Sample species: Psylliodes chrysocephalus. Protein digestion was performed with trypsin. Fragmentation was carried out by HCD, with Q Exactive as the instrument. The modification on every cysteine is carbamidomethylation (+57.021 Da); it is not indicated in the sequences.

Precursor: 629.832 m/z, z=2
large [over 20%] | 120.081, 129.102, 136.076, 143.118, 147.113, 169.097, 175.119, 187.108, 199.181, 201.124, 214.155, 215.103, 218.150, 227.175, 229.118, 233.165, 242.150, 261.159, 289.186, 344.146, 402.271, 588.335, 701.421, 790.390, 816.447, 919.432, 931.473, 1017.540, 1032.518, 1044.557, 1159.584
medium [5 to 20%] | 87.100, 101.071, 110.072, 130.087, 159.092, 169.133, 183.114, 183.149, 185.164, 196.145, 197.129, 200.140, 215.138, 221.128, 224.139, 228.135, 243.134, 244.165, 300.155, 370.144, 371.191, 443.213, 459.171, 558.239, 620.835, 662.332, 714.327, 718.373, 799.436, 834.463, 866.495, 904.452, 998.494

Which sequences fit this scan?
#1 VDIDDLGELAAK, probability 99%

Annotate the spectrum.
m/z 215.10: b2
m/z 931.47: y9
m/z 588.34: y6
m/z 201.12: y2-NH3
m/z 187.11: a2
m/z 816.45: y8
m/z 1044.56: y10
m/z 701.42: y7
m/z 229.12: DI internal
m/z 1159.58: y11
m/z 129.10: y1-H2O
m/z 344.15: DID internal
m/z 147.11: y1
m/z 402.27: y4
m/z 289.19: y3
m/z 218.15: y2
m/z 200.14: y2-H2O
m/z 215.14: EL-CO internal
m/z 243.13: EL internal
m/z 300.16: LGE internal
m/z 130.09: y1-NH3
m/z 443.21: b4
m/z 558.24: b5
m/z 371.19: GELA internal
m/z 459.17: DIDD internal
Looks chimeric with: ILLEQLENMR, 2+, precursor 629.84. Ions: y1 175.12, b2 227.18, y5 662.33, y6 790.39, y7 919.43, y8 1032.52